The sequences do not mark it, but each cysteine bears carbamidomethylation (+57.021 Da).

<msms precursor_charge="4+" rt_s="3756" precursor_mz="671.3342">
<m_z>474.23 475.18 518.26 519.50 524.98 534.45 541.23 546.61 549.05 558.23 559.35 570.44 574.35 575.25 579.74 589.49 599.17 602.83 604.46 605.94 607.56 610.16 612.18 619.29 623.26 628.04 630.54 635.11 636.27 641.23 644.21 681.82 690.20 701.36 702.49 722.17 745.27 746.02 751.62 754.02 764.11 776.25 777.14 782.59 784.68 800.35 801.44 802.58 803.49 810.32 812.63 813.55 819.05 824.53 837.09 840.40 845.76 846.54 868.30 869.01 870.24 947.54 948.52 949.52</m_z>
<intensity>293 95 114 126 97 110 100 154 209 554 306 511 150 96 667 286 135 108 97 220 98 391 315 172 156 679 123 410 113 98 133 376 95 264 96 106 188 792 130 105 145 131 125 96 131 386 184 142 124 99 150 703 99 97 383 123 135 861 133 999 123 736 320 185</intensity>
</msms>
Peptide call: SPKFVKSGDACIAKM[+15.9949]VPSKPMCVE
Certainty: fairly high
Modifications: oxidation on M15 | Calculated mass: 2681.3049 Da | Precursor mass error: +1.0 ppm | Share of listed intensity explained: 19% | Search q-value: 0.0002 | Observed mass: 2681.308 Da
Labelled peaks:
ion	m/z
y8	947.54
y15+++ or b16+++	579.74
y5	635.11
b13++	681.82
y8 isotope	948.52
b11++	589.49
y5 isotope	636.27
b15++	819.05

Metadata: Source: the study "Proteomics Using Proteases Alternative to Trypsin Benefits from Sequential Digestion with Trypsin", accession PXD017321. The specimen is from Schizosaccharomyces pombe OY26. Experimental condition: strain: oy26; material: whole cell lysate; extract: in-gel digest with GluC. Proteins were subjected to digestion with Glu-C. Fragmentation was carried out by CID, with LTQ Orbitrap Elite as the instrument. Fragment tolerance: 0.5 m/z.